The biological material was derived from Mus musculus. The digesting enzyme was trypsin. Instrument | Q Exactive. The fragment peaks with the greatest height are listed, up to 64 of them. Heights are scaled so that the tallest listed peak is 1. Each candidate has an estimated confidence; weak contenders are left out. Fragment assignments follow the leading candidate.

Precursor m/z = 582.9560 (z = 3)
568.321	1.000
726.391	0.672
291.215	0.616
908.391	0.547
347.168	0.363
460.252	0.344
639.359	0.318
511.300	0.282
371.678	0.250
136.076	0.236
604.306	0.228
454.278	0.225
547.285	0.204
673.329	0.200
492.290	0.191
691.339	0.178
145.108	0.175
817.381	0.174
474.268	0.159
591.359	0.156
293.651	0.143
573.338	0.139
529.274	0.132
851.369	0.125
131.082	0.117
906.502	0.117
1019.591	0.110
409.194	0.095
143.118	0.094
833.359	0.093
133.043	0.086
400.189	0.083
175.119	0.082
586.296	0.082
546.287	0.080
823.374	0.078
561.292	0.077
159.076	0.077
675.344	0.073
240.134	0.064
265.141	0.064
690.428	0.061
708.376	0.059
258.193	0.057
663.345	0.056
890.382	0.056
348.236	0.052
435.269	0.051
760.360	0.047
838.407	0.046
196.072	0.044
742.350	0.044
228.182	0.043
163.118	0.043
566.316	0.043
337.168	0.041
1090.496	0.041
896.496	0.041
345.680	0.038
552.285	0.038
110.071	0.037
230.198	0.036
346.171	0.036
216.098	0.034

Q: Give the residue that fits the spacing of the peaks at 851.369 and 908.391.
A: Peak-to-peak difference 57.022; matches glycine (G), residue mass 57.021.

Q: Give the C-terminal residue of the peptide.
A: K, lysine.

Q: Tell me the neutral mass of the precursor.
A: 1745.846 Da, which is the difference m/z − 1.00728 multiplied by 3.

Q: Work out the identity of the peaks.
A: 291.215 [y1], 454.278 [y2], 511.300 [y3], 568.321 [y4], 639.359 [y5], 726.391 [y6], 896.496 [y8], 347.168 [b2], 460.252 [b3], 547.285 [b4], 604.306 [b5], 691.339 [b6], 851.369 [b7], 908.391 [b8], 708.376 [y6-H2O], 529.274 [b4-H2O], 586.296 [b5-H2O], 673.329 [b6-H2O], 833.359 [b7-H2O], 890.382 [b8-H2O], 1090.496 [b10-H2O], 663.345 [a6], 823.374 [a7], 131.082 [internal SA-CO], 159.076 [internal SA], 216.098 [internal SAG], 133.043 [immonium C(cam)], 136.076 [immonium Y], 145.108 [cleaved tag]

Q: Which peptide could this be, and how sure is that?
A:
  [iTRAQ4plex]-SDISGSC[Carbamidomethyl]GISAGGYK[iTRAQ4plex] - confident, 99%

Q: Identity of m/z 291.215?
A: At m/z 291.215 the ion is y1, which denotes the last residue (K), charge 1+.

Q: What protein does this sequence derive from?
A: Disintegrin and metalloproteinase domain-containing protein 2 (Adam2, Q60718), residues 522 to 536.